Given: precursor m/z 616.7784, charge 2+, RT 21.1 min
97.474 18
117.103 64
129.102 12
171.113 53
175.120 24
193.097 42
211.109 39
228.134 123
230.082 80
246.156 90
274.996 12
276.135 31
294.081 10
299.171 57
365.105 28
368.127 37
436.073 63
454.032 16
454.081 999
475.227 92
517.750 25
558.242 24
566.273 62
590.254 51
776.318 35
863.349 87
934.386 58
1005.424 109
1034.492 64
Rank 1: VQAASGEN[Deamidated]GGDAR
ID confidence: confident, 99%
Mods: deamidation on N8 | Chemical formula: C47H77N17O22 | Monoisotopic mass: 1231.5429 Da | Cleavages seen: 8 of 12 | From protein: Oxysterol-binding protein 1 (Osbp, Q3B7Z2) | Position in protein: 653-665 | Taxon: Mus musculus
Labelled peaks:
* 175.12 = y1
* 246.16 = y2
* 475.23 = y5
* 590.25 = y6
* 776.32 = y8
* 863.35 = y9
* 934.39 = y10
* 1005.42 = y11
* 228.13 = b2
* 299.17 = b3
* 558.24 = y12-H2O²⁺
* 211.11 = b2-NH3

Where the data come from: The biological source of the sample is Mus musculus. Sample details: genotype: wild type. Enzyme: trypsin. How were the spectra acquired? On Q Exactive Plus, using HCD.